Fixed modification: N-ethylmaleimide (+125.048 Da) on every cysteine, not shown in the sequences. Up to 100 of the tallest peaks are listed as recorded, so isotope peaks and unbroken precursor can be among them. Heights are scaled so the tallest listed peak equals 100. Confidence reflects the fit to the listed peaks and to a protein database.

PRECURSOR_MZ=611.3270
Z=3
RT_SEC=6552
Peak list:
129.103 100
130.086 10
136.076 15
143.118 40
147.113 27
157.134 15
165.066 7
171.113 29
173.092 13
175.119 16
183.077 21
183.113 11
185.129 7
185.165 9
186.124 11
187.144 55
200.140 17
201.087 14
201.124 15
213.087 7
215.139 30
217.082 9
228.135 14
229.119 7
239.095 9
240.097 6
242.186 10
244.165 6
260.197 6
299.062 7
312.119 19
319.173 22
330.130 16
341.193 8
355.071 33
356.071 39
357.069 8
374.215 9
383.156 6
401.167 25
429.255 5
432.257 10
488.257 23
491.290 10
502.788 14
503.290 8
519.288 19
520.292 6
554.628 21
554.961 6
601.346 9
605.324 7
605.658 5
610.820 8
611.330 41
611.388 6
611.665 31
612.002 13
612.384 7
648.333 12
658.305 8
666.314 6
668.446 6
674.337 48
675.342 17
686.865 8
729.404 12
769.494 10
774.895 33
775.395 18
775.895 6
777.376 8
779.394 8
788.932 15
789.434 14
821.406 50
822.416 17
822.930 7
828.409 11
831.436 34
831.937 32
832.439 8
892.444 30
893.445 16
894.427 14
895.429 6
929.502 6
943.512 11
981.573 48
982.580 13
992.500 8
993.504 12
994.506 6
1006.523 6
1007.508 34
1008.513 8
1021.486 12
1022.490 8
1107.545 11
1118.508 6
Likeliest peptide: AVLGKDEDFKQFIGHK, 99%
Elemental formula: C84H130N22O24; Theoretical neutral mass: 1830.9628 Da; Intensity explained: 30%; Backbone bonds with an ion: 7 of 15; Protein match: Bifunctional glutamate/proline--tRNA ligase (GluProRS, P28668); Residues: 640-655; Measured neutral mass: 1830.959 Da
Fragment assignments: y1 at 147.113, y3 at 341.193, y5 at 601.346, y6 at 729.404, y7++ at 429.255, y8++ at 502.788, y14++ at 831.436, y14+++ at 554.628, b2 at 171.113, b8 at 828.409, y1-H2O at 129.103, y1-NH3 at 130.086, y14-NH3++ at 822.930, a2 at 143.118, p-H2O+++ at 605.324, p+++ at 611.330, y8++ isotope at 503.290, y14+++ isotope at 554.961, p-H2O+++ isotope at 605.658, p+++ isotope at 611.665, p+++ 2nd isotope at 612.002, y14++ isotope at 831.937, y14++ 2nd isotope at 832.439

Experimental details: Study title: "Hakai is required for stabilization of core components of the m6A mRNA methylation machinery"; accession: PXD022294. The sample was taken from Drosophila melanogaster. Sample details: strain: S2R+; material: cells; genotype: control knockdown (lacZ dsRNA). Digestion enzyme: trypsin. Fragmentation was carried out by HCD, with Q Exactive Plus as the instrument.